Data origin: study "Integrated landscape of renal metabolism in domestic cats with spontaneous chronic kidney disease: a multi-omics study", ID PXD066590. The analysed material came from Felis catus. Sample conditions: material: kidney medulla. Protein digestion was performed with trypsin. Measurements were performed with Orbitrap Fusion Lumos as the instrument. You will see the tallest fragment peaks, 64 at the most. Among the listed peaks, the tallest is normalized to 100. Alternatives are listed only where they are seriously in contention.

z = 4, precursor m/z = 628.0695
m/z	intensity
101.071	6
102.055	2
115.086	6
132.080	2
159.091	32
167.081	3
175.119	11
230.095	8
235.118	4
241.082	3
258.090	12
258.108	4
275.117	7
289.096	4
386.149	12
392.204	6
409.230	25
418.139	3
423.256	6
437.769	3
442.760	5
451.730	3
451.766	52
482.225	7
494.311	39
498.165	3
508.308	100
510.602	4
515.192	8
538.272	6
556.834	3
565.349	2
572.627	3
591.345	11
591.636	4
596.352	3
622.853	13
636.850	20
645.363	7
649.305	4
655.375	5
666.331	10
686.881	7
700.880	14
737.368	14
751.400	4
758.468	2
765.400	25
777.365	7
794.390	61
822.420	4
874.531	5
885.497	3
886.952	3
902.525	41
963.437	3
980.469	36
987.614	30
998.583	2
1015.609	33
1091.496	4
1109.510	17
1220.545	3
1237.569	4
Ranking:
1) (tmt)-RATTVSGIPC(cam)QEWGAQEPHR | 0.99
PTMs: a TMT 6/10/11-plex tag on the N-terminus and carbamidomethylation on C10
Chemical formula: C104[13C]4H170N33[15N]O33S
Theoretical neutral mass: 2508.2495 Da
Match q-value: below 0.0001
Species: Felis catus
Observed mass: 2508.249 Da
Residues whose order the peaks leave open: R1-V5, P18-H19
Ions assigned:
- y1 +R, 175.119
- y3 +PH, 409.230
- y4 +E, 538.272
- y5 +Q, 666.331
- y6 +A, 737.368
- y7 +G, 794.390
- y8 +W, 980.469
- y9 +E, 1109.510
- y10 +Q, 1237.569
- b5, 758.468
- b6^2+ +S, 423.256
- b7 +G, 902.525
- b7^2+, 451.766
- b8 +I, 1015.609
- b8^2+, 508.308
- b9^2+ +P, 556.834
- b10^2+ +C(cam), 636.850
- b11^2+ +Q, 700.880
- b12^2+ +E, 765.400
- b14^2+ +WG, 886.952
- y3-NH3, 392.204
- y5-NH3, 649.305
- y7-NH3, 777.365
- y8-NH3, 963.437
- y8-NH3^2+, 482.225
- y9-H2O, 1091.496
- y10-NH3, 1220.545
- b7-NH3, 885.497
- b7-H2O^2+, 442.760
- b8-NH3, 998.583
- a7, 874.531
- a8, 987.614
- internal PC(cam)-CO, 230.095
- internal PH, 235.118
- internal PC(cam), 258.090
- internal QE, 258.108
- internal C(cam)Q, 289.096
- internal PC(cam)Q, 386.149
- internal C(cam)QE, 418.139
- internal PC(cam)QE, 515.192
- Q immonium, 101.071
- E immonium, 102.055
- W immonium, 159.091